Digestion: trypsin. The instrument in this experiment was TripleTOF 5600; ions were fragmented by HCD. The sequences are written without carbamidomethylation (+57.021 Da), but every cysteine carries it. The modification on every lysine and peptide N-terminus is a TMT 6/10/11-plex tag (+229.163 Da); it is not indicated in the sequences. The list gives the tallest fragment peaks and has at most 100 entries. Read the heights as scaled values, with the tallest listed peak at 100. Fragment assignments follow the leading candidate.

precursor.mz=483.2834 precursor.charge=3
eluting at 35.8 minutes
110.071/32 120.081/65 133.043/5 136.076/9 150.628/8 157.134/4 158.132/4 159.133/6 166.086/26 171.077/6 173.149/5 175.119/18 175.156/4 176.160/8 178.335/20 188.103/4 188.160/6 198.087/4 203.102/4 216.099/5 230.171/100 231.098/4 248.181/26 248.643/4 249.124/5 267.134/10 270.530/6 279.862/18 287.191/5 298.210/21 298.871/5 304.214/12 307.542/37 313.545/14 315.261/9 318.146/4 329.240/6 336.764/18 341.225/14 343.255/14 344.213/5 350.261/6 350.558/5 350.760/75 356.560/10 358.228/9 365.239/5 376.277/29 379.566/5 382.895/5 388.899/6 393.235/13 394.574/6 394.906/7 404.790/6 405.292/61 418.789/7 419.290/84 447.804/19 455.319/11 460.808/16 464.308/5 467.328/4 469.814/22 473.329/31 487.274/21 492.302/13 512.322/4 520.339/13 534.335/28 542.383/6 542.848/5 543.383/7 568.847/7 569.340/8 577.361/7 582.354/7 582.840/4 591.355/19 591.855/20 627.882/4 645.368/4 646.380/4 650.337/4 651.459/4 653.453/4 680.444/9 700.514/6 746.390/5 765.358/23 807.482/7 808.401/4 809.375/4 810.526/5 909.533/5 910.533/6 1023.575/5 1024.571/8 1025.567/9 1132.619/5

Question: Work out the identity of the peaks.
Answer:
110.07	imm H
120.08	imm F
166.09	y1
230.17	whole tag
249.12	y2-H2O
267.13	y2
315.26	a1
343.26	b1
350.76	b2 2+
419.29	b3 2+
460.81	b4-H2O 2+
469.81	b4 2+
534.34	b5 2+
582.35	b6-H2O 2+
582.84	b6-NH3 2+
591.36	b6 2+
591.86	b6 2+ 13C
700.51	b2

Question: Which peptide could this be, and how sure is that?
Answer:
1. LKHTENTF	very high, 99%

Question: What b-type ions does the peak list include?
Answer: b1, b2, b3, b4, b5 and b6.

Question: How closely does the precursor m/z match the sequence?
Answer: Theoretical m/z 483.2818; mass error +3.2 ppm.

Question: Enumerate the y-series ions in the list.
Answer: y1 and y2.